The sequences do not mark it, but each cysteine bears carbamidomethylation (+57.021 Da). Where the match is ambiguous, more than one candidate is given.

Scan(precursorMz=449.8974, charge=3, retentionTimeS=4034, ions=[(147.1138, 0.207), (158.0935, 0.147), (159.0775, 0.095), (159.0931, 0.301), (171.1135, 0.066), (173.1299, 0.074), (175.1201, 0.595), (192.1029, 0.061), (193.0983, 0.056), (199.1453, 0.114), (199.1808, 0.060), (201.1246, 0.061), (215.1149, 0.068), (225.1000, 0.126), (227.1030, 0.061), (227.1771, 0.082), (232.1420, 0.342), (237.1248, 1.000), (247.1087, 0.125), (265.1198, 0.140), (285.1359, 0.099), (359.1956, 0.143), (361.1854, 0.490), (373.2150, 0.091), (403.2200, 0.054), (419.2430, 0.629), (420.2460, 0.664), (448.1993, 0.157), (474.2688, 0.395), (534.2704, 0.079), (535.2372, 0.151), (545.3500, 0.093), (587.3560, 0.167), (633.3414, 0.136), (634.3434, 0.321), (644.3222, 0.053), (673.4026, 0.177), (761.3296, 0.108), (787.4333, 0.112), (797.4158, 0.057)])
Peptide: YFHSPELLEGR
Confidence in the match: 0.99
Calculated mass: 1346.6619 Da
Precursor error: +6.3 ppm
Bond coverage: 7 of 10
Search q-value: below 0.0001
Measured neutral mass: 1346.670 Da
Ion assignments:
y1	175.1201
y2	232.1420
y3	361.1854
y4	474.2688
y5	587.3560
b3	448.1993
b4	535.2372
b6	761.3296
y1-NH3	158.0935
y2-NH3	215.1149

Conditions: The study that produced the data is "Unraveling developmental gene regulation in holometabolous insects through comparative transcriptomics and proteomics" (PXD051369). The sample was prepared from Bombyx mori. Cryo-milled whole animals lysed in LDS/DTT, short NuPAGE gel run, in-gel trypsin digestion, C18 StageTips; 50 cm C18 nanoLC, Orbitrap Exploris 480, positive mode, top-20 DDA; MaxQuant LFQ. Sample conditions: material: whole animal; time: egg, freshly laid (white); stage: egg. For digestion, trypsin was used. These are HCD spectra acquired on Orbitrap Exploris 480.